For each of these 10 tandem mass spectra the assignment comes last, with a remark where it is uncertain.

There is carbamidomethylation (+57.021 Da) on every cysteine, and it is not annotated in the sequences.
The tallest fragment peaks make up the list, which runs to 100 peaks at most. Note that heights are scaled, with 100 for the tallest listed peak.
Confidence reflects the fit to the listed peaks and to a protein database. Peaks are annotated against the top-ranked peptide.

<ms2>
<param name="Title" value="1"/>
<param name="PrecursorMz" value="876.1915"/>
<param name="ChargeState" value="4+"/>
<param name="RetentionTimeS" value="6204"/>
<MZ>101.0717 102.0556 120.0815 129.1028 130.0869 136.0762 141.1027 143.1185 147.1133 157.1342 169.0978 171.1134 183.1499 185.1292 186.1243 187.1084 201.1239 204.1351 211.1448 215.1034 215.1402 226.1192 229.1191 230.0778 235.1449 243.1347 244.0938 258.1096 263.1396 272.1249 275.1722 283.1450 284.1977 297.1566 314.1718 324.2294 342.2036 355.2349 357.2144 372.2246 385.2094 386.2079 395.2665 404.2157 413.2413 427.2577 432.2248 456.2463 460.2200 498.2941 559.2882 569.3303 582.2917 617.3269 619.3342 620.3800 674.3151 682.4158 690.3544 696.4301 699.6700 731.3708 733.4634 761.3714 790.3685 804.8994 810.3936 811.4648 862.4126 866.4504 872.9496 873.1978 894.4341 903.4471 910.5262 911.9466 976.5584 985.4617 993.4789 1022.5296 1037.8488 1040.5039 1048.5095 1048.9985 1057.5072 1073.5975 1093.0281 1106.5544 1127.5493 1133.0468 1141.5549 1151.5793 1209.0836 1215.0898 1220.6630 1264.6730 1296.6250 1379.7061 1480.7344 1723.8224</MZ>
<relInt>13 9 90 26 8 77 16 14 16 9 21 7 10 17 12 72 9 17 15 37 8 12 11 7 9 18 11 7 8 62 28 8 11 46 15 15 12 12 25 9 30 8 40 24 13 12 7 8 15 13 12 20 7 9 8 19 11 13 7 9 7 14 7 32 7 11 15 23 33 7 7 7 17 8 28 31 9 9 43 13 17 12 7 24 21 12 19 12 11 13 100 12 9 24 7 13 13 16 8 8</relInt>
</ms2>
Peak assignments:
  101.0717 imm(Q)
  102.0556 imm(E)
  120.0815 imm(F)
  129.1028 y1-H2O
  130.0869 y1-NH3
  136.0762 imm(Y)
  141.1027 internal-PA-CO
  143.1185 internal-GI-CO
  147.1133 y1
  157.1342 internal-LA-CO
  169.0978 internal-PA
  171.1134 internal-GI
  185.1292 internal-LA
  186.1243 y2-H2O
  187.1084 a2
  201.1239 internal-EV-CO
  204.1351 y2
  215.1034 b2
  215.1402 internal-LE-CO
  229.1191 internal-EV
  235.1449 internal-VY-CO
  243.1347 internal-LE
  244.0938 internal-DQ
  258.1096 internal-EAG
  263.1396 internal-VY
  272.1249 b3
  275.1722 y3
  284.1977 internal-GIL
  297.1566 internal-PAQ
  314.1718 internal-ALE
  342.2036 internal-LEV
  355.2349 internal-GILA
  357.2144 a4
  385.2094 b4
  386.2079 y4-H2O
  404.2157 y4
  413.2413 internal-ALEV
  427.2577 internal-LALE
  460.2200 internal-PAQY
  498.2941 b5
  559.2882 internal-PAQYV
  569.3303 b6
  617.3269 y6
  674.3151 internal-PAQYVD
  682.4158 b7
  731.3708 y7
  761.3714 y20(3+)
  804.8994 y14(2+)
  810.3936 y21(3+)
  811.4648 b8
  862.4126 y15(2+)
  894.4341 y8
  910.5262 b9
  911.9466 y16(2+)
  993.4789 y17(2+)
  1022.5296 y9
  1048.5095 y18-H2O(2+)
  1048.9985 y18-NH3(2+)
  1057.5072 y18(2+)
  1073.5975 b10
  1093.0281 y19(2+)
  1133.0468 y20-NH3(2+)
  1141.5549 y20(2+)
  1151.5793 y10
  1215.0898 y21(2+)
  1220.6630 b11
  1296.6250 y22(2+)
  1480.7344 y13
  1723.8224 y15
Best hit: DVGILALEVYFPAQYVDQTDLEKYNNVEAGK
Certainty: 0.99
Competing matches: nothing close

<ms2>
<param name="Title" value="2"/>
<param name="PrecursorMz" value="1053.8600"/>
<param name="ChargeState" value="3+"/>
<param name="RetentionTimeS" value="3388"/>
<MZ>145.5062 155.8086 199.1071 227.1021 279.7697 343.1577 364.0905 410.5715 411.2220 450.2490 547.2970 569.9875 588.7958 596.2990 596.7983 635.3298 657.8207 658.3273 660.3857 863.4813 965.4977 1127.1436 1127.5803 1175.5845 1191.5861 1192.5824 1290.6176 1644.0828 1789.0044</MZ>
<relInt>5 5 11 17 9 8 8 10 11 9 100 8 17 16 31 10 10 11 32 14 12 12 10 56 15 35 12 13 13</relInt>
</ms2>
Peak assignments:
  199.1071 internal-PE-CO
  227.1021 internal-PE
  450.2490 y4
  547.2970 y5
  660.3857 y6
  1175.5845 y11
  1290.6176 y12
Best hit: LSEEELKQLENVLDDLDPESAMLPAGFR selected as M+1
Certainty: 0.55
Competing matches: something else (prob. 0.45)

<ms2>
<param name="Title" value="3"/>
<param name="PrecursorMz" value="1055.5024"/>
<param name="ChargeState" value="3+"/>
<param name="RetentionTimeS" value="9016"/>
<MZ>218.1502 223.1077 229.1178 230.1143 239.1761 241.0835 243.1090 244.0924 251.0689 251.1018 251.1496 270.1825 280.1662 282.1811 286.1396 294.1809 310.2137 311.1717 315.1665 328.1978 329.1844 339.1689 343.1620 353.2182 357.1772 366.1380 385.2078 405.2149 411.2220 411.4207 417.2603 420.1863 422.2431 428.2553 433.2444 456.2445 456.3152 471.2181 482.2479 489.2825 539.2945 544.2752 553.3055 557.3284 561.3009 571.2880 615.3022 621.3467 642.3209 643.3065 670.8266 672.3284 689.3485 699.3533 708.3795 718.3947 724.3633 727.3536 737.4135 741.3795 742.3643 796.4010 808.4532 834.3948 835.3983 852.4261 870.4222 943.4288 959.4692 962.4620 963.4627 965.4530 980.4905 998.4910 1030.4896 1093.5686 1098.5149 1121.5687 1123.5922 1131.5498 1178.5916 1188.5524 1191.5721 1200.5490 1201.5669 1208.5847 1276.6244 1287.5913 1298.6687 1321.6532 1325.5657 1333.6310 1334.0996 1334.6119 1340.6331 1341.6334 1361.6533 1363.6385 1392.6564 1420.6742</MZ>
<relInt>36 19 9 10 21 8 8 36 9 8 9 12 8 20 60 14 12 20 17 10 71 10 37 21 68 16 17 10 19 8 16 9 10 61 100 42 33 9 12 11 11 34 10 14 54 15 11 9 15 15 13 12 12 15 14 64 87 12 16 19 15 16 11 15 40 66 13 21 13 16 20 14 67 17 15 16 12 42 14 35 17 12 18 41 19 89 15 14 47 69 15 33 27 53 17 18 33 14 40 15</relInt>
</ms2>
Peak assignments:
  218.1502 y2
  230.1143 internal-AAS
  244.0924 internal-ADG
  282.1811 internal-PLA
  286.1396 b3
  315.1665 a4
  328.1978 y3-H2O
  329.1844 y3-NH3
  343.1620 b4
  353.2182 internal-PLAA
  357.1772 internal-DLQ
  420.1863 internal-QQY
  433.2444 y4
  456.2445 b5
  544.2752 y5-NH3
  553.3055 b6
  561.3009 y5
  571.2880 internal-PLAASM
  724.3633 y6
  737.4135 b8
  808.4532 b9
  834.3948 y7-H2O
  835.3983 y7-NH3
  852.4261 y7
  962.4620 y8-H2O
  963.4627 y8-NH3
  980.4905 y8
  1093.5686 y9
  1191.5721 y10-NH3
  1208.5847 y10
Best hit: VADGLPLAASMQEDEQSGRDLQQYQSQAK selected as M+1
Certainty: 0.30
Competing matches: VADGLPLAASMQEDEQ[+0.9840]SGRDLQQYQSQAK (prob. 0.30); VADGLPLAASMQEDEQSGR[+0.9840]DLQQYQSQAK (prob. 0.15); VADGLPLAASMQ[+0.9840]EDEQSGRDLQQYQSQAK (prob. 0.15)

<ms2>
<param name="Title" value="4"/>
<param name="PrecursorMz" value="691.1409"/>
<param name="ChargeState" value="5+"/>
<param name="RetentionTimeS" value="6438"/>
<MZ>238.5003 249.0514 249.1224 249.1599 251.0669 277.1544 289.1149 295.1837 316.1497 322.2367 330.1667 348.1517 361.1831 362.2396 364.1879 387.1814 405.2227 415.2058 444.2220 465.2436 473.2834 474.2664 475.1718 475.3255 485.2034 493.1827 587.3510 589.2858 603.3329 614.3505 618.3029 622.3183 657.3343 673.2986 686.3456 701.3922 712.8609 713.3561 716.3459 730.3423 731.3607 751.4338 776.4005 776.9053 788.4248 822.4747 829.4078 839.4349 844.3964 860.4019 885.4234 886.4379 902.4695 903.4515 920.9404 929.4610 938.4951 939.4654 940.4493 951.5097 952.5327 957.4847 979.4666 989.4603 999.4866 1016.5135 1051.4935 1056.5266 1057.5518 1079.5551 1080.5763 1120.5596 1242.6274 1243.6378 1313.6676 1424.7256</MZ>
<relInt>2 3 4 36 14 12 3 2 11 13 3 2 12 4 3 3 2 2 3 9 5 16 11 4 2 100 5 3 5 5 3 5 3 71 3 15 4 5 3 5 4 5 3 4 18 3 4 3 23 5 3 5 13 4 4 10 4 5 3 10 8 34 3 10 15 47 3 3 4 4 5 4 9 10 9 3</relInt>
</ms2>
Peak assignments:
  249.1599 a2
  277.1544 b2
  362.2396 y3
  364.1879 b3
  475.3255 y4
  587.3510 y5-NH3
  618.3029 y28(5+)
  657.3343 y11(2+)
  712.8609 y12-NH3(2+)
  713.3561 y12-NH3(2+) M+1
  751.4338 y6
  776.4005 y13-H2O(2+)
  776.9053 y13-H2O(2+) M+1
  822.4747 y7
  920.9404 y16-NH3(2+)
  929.4610 y16(2+)
  951.5097 y8
  1079.5551 y9
  1242.6274 y10
  1243.6378 y10 M+1
  1313.6676 y11
  1424.7256 y12-NH3
Best hit: YLSEVASGDNKQTTVSNSQQAYQEAFEISKK selected as M+1
Certainty: 0.65
Competing matches: YLSEVASGDNKQTTVSNSQQ[+0.9840]AYQEAFEISKK (prob. 0.10); YLSEVASGDNKQTTVSNSQ[+0.9840]QAYQEAFEISKK (prob. 0.10); something else (prob. 0.15)

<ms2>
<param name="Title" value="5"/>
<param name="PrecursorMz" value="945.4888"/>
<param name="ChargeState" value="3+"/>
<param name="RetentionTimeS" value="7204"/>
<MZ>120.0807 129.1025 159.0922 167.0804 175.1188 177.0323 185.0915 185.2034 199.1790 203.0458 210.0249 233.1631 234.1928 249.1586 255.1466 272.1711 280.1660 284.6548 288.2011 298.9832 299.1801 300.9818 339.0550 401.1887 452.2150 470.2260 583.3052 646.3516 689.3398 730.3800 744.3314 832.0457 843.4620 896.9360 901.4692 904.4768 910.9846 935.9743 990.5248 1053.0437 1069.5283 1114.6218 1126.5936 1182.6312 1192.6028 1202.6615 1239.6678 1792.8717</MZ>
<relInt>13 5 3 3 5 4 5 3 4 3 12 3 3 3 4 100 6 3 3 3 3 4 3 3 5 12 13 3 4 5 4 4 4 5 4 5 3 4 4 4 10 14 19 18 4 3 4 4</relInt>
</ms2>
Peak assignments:
  120.0807 imm(F)
  167.0804 internal-PS-H2O
  175.1188 y1
  185.0915 internal-PS
  255.1466 y2-NH3
  272.1711 y2
  452.2150 b5-H2O
  470.2260 b5
  583.3052 b6
  730.3800 b7
  904.4768 y8
  910.9846 y16(2+)
  1053.0437 y19(2+)
  1114.6218 y10
  1126.5936 y20(2+)
  1239.6678 y22(2+)
Best hit: GDPSLLFVNAGMN[+0.9840]QFKPIFLGTVDPR
Certainty: 0.50
Competing matches: GDPSLLFVNAGMNQ[+0.9840]FKPIFLGTVDPR (prob. 0.25); GDPSLLFVN[+0.9840]AGMNQFKPIFLGTVDPR (prob. 0.15)

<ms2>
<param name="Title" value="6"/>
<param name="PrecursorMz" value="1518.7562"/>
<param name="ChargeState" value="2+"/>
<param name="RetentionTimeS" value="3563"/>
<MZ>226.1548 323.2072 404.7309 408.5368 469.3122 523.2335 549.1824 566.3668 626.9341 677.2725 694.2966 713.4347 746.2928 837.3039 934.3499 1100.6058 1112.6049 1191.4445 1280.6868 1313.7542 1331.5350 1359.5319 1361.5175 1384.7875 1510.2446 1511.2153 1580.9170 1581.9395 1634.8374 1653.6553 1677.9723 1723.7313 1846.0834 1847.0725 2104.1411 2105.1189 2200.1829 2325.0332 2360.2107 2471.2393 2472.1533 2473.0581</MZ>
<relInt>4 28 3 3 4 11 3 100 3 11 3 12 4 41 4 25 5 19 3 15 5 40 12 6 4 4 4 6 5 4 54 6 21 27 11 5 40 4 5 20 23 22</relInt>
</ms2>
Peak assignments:
  226.1548 y2-H2O
  323.2072 internal-PPK
  469.3122 y4
  523.2335 internal-PPCPA
  549.1824 internal-CCVE
  566.3668 y5
  677.2725 b5
  713.4347 y6
  837.3039 b6
  934.3499 b7
  1100.6058 y21(2+)
  1191.4445 b9
  1313.7542 y12
  1331.5350 a11
  1359.5319 b11
  1384.7875 y13
  1510.2446 prec-NH3(2+)
  1580.9170 y15
  1677.9723 y16
  1723.7313 b15
  1846.0834 y18
  1847.0725 y18 M+1
  2200.1829 y21
  2360.2107 y22
  2471.2393 y23-H2O
Best hit: KCCVECPPCPAPPVAGPSVFLFPPKPK
Certainty: 0.90
Competing matches: nothing close

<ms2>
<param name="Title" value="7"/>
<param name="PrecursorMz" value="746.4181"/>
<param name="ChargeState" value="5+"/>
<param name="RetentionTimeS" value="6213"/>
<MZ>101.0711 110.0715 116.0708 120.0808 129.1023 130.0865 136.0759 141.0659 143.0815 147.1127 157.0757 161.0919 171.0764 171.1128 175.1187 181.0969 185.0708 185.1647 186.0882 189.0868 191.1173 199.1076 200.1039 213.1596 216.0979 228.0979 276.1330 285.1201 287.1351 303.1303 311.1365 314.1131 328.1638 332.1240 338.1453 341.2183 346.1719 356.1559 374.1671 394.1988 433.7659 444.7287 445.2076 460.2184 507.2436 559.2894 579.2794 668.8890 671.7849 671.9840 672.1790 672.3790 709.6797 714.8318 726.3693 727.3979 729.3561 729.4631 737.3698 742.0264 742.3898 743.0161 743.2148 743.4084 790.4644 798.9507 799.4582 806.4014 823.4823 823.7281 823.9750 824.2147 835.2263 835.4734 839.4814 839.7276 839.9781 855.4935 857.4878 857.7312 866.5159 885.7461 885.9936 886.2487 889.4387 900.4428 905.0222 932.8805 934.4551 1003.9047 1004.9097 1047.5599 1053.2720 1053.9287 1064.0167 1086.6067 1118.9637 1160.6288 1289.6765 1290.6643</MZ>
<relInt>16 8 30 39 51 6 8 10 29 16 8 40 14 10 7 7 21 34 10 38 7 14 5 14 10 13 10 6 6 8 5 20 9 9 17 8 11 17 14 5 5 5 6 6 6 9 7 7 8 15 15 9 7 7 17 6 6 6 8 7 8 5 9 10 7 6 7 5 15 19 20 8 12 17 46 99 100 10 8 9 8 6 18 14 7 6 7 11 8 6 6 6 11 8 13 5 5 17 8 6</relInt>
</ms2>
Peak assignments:
  110.0715 imm(H)
  120.0808 imm(F)
  129.1023 y1-H2O
  130.0865 y1-NH3
  147.1127 y1
  161.0919 a2
  171.0764 b2-H2O
  186.0882 internal-GGA
  189.0868 b2
  216.0979 internal-TGG
  228.0979 b3-H2O
  285.1201 b4-H2O
  287.1351 internal-TGGA
  303.1303 b4
  341.2183 internal-LIN
  346.1719 a5
  356.1559 b5-H2O
  374.1671 b5
  433.7659 y8(2+)
  460.2184 internal-PTFN
  559.2894 internal-PTFNV
  668.8890 y13(2+)
  729.4631 y7
  743.0161 prec-NH3(5+)
  743.2148 prec-NH3(5+) M+1
  798.9507 y15(2+)
  799.4582 y15(2+) M+1
  855.4935 y16(2+)
  866.5159 y8
  905.0222 y17(2+)
  932.8805 y26(3+)
  1003.9047 y28(3+)
  1086.6067 y30(3+)
  1118.9637 y31(3+)
Best hit: STGGAPTFNVTVTKTDKTLVLLM[+15.9949]GKEGVHGGLINKK
Certainty: 0.90
Competing matches: nothing close

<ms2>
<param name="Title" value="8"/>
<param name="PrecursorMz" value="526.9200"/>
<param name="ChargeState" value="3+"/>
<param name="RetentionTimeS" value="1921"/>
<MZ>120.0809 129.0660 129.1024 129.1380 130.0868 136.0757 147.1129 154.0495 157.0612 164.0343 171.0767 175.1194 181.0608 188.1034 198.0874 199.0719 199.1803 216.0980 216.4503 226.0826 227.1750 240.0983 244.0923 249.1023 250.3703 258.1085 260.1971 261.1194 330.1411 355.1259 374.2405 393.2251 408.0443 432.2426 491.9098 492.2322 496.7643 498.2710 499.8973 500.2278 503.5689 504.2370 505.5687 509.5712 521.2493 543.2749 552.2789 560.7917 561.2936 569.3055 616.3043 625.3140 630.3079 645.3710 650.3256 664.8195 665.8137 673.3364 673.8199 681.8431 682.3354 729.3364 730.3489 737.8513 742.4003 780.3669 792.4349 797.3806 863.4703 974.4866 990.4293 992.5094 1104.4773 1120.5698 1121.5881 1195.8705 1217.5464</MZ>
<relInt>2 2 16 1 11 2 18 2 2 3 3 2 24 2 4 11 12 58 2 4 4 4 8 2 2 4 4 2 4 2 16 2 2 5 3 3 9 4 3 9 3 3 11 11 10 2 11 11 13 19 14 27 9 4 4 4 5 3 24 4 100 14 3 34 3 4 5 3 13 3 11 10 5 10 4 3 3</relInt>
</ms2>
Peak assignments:
  120.0809 imm(F)
  129.1024 y1-H2O
  130.0868 y1-NH3
  147.1129 y1
  188.1034 a2
  198.0874 b2-H2O
  199.0719 b2-NH3
  216.0980 b2
  226.0826 internal-NE-H2O
  240.0983 internal-EQ-H2O
  244.0923 internal-NE
  258.1085 internal-EQ
  260.1971 y2
  330.1411 b3
  374.2405 y3
  432.2426 y7(2+)
  496.7643 y8(2+)
  521.2493 prec-NH3(3+)
  552.2789 y9-NH3(2+)
  560.7917 y9(2+)
  561.2936 y9(2+) M+1
  616.3043 y10-H2O(2+)
  625.3140 y10(2+)
  645.3710 y5
  673.3364 y11-H2O(2+)
  673.8199 y11-NH3(2+)
  682.3354 y11(2+)
  737.8513 y12-NH3(2+)
  792.4349 y6
  863.4703 y7
  992.5094 y8
  1120.5698 y9
Best hit: SQNEQEAFRN[+0.9840]NLK
Certainty: 0.75
Competing matches: SQNEQEAFRNN[+0.9840]LK (prob. 0.10)

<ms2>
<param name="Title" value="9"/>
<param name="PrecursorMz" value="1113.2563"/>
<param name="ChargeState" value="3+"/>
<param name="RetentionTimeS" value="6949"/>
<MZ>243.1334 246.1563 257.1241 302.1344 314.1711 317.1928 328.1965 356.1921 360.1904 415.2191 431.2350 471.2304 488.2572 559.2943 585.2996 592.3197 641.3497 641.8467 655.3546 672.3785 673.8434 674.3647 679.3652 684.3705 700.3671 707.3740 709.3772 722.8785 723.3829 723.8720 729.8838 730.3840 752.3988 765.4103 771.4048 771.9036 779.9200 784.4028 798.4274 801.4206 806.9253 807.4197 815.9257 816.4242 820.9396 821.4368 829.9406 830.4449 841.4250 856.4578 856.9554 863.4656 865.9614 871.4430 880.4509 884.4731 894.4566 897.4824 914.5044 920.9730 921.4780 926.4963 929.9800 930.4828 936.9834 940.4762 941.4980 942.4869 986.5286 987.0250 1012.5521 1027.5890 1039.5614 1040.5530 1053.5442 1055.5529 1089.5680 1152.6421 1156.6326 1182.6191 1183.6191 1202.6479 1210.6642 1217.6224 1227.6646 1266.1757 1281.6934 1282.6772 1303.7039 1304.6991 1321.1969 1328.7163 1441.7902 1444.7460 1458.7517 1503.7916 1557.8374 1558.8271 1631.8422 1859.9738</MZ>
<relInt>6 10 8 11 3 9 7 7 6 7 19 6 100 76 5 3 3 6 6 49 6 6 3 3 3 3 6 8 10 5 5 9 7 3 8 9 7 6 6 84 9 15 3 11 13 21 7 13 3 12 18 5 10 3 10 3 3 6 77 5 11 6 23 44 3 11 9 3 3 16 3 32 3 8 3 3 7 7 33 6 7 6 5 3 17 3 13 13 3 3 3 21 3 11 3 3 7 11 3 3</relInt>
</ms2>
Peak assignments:
  243.1334 internal-LE
  246.1563 y2
  257.1241 internal-NAA
  302.1344 internal-TAE
  314.1711 internal-AEI
  317.1928 y3
  356.1921 internal-LAGN
  360.1904 internal-PVY
  415.2191 internal-LTAE
  431.2350 y4
  471.2304 y5-NH3
  488.2572 y5
  559.2943 y6
  655.3546 y7-NH3
  672.3785 y7
  801.4206 y8
  897.4824 y9-NH3
  914.5044 y9
  940.4762 b17-NH3(2+)
  1027.5890 y10
  1156.6326 y11
  1182.6191 y22-H2O(2+)
  1227.6646 y12
  1328.7163 y13
  1441.7902 y14
  1557.8374 y30-NH3(2+)
Best hit: [+43.0058]-YRIGVGAPVYMAAVLEYLTAEILELAGNAAR
Certainty: 0.90
Competing matches: nothing close

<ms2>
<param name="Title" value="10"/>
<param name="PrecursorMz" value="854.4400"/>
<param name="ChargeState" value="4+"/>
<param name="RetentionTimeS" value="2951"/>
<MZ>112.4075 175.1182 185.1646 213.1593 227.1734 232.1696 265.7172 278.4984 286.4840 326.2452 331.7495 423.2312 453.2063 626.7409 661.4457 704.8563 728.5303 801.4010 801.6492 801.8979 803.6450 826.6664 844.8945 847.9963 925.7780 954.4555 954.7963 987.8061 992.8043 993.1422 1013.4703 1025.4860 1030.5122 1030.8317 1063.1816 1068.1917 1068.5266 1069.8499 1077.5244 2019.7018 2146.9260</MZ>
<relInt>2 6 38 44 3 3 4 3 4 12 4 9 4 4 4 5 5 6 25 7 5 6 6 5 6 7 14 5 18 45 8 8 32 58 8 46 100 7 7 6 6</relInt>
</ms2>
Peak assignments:
  175.1182 y1
  185.1646 a2
  213.1593 b2
  227.1734 internal-LL
  326.2452 b3
  423.2312 y3
  704.8563 y11(2+)
  801.4010 y27(4+)
  954.4555 y24(3+)
  954.7963 y24(3+) M+1
  992.8043 y25(3+)
  993.1422 y25(3+) M+1
  1013.4703 y17(2+)
  1030.5122 y26(3+)
  1068.1917 y27(3+)
  1068.5266 y18-H2O(2+)
  1077.5244 y18(2+)
Best hit: IVLLDSSLEYKKGESQTDIEITREEDFTR
Certainty: 0.90
Competing matches: nothing close

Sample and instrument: The sample was taken from Homo sapiens. Protein digestion was performed with trypsin. Ions fragmented via HCD.